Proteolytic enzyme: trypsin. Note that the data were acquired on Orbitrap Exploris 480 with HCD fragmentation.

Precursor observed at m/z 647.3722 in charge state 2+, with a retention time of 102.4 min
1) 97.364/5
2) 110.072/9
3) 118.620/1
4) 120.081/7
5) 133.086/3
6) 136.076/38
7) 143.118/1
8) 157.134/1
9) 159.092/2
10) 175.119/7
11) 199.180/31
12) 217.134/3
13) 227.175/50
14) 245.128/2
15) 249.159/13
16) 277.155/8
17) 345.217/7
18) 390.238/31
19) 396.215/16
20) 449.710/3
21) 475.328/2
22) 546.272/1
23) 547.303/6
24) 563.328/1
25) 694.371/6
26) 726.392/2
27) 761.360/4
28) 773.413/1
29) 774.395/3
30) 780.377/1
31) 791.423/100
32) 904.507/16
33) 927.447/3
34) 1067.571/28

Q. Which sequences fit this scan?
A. LLYLPFGMIAR (almost certain)

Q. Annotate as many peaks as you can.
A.
| m/z | ion |
|---|---|
| 120.081 | imm(F) |
| 136.076 | imm(Y) |
| 175.119 | y1 |
| 199.180 | a2 |
| 217.134 | PF-CO internal |
| 227.175 | b2 |
| 245.128 | PF internal |
| 249.159 | LY-CO internal |
| 277.155 | LY internal |
| 390.238 | b3 |
| 396.215 | y7 2+ |
| 546.272 | PFGMI internal |
| 547.303 | y5 |
| 694.371 | y6 |
| 774.395 | y7-NH3 |
| 791.423 | y7 |
| 904.507 | y8 |
| 1067.571 | y9 |

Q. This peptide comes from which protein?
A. Sulfotransferase (Pden_2009, A1B3K7), residues 207 to 217.